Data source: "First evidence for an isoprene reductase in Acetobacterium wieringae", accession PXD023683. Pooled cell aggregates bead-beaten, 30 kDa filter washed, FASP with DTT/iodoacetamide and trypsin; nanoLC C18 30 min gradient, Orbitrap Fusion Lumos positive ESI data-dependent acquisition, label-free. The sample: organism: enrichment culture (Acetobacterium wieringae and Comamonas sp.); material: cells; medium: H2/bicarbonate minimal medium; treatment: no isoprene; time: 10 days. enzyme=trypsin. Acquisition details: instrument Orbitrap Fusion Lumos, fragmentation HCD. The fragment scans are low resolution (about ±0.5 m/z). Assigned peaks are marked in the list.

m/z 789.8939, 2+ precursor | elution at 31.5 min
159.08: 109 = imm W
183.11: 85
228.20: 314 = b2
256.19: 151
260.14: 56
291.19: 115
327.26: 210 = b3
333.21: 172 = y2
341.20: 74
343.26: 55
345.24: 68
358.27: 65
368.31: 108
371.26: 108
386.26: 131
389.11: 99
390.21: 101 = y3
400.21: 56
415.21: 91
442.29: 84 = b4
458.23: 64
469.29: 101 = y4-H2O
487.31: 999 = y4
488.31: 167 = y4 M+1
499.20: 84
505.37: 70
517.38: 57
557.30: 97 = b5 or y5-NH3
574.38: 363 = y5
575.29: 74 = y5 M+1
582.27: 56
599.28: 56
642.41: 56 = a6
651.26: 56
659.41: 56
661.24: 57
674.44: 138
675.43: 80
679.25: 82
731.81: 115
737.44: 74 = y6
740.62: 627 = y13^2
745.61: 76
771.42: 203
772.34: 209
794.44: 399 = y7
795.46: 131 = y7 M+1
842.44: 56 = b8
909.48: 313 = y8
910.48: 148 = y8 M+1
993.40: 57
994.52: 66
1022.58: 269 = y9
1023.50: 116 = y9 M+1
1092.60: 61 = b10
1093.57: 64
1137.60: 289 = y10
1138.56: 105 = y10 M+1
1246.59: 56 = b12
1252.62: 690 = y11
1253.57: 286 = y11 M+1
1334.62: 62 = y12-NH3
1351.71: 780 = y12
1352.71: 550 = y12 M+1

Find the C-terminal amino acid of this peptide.
K = lysine.

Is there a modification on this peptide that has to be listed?
No, none.

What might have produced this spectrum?
VKVDDLDGYSPGWK
P(correct): 99%
Other contenders: none close

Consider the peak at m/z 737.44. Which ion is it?
Peak m/z 737.44 -> y6: the last 6 residues (YSPGWK), charge 1+.